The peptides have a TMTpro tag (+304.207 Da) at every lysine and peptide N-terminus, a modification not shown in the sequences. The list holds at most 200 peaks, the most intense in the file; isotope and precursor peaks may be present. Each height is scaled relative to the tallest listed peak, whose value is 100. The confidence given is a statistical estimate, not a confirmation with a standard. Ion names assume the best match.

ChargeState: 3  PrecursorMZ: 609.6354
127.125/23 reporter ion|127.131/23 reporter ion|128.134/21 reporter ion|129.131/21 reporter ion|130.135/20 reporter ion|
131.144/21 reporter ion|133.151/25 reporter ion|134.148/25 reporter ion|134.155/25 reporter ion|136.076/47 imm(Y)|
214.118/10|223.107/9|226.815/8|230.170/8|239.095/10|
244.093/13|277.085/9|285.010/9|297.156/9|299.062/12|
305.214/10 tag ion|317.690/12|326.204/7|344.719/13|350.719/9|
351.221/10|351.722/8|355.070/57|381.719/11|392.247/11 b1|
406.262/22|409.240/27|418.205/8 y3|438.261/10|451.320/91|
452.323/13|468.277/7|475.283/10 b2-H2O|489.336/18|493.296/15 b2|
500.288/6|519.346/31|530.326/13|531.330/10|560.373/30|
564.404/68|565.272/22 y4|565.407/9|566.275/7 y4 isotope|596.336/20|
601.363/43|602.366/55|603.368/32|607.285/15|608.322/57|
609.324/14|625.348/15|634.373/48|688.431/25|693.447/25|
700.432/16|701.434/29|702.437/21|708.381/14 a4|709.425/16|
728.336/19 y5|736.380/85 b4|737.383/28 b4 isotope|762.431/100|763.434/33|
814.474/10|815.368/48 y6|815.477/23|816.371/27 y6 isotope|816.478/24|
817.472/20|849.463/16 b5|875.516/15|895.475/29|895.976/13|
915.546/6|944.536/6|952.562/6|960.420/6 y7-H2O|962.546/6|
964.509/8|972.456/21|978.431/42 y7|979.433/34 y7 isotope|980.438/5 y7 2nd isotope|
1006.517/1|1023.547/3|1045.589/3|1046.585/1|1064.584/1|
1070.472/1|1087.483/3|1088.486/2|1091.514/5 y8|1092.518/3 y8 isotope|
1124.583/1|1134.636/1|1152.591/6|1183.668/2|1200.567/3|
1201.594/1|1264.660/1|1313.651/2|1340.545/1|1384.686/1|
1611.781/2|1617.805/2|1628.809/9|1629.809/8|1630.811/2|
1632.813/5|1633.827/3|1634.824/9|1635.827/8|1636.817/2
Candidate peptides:
- STDQIYSYFNER (99%)
Mods: only the fixed ones
Elemental formula: C75[13C]7H120N18[15N]2O27
Bond coverage: 8 of 11
Species: Bdellovibrio bacteriovorus
Neutral mass: 1825.884 Da
Order not fixed by the main ion series: D3-Q4, N10-R12
Looks chimeric with: TIDQLSTAELK (3+, m/z 609.70): 451.320 -> y1, 519.346 -> b2, 564.404 -> y2, 634.373 -> b3, 693.447 -> y3, 762.431 -> b4, 875.516 -> b5, 952.562 -> y6, 962.546 -> b6, 1134.636 -> b8

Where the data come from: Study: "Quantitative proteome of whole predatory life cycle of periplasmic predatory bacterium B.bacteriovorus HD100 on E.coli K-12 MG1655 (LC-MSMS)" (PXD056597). Biological source: Bdellovibrio bacteriovorus HD100. Experimental condition: strain: HD100 and K-12 MG1655; material: cell pellet; genotype: wild type; medium: Ca/HEPES buffer. The protein sample was treated with trypsin for digestion. Run on Orbitrap Fusion Lumos.